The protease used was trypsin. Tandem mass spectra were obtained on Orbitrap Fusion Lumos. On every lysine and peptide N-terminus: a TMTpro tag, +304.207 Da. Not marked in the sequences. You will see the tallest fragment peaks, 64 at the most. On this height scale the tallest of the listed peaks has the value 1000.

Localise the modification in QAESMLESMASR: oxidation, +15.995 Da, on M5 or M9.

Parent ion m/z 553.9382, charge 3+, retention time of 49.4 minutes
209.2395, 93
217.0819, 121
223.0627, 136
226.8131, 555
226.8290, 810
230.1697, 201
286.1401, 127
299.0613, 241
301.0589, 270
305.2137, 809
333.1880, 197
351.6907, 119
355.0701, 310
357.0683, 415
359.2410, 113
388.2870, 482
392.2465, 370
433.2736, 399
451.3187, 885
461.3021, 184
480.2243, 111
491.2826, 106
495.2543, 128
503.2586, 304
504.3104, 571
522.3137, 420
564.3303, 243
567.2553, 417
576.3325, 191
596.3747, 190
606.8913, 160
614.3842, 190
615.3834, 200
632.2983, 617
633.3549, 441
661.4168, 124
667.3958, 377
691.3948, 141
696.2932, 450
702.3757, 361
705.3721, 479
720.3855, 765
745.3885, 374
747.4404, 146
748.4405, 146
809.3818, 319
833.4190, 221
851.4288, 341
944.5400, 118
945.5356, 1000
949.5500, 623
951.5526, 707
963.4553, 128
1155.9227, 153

The modification is placed on M9, which gives QAESMLESM[Oxidation]ASR. Checked against y5 at 567.2553, y6 at 696.2932 and b5 at 851.4288: M9 fits, no fit for M5.

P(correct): 99%
What each peak is: cleaved tag = 305.2137, y3 = 333.1880, b1 = 433.2736, y4 = 480.2243, y5-CH4SO = 503.2586, b2 = 504.3104, y5 = 567.2553, y6-CH4SO = 632.2983, b3 = 633.3549, y6 = 696.2932, b4-H2O = 702.3757, b4 = 720.3855, y7-CH4SO = 745.3885, y7 = 809.3818, b5-H2O = 833.4190, b5 = 851.4288, y9-CH4SO = 963.4553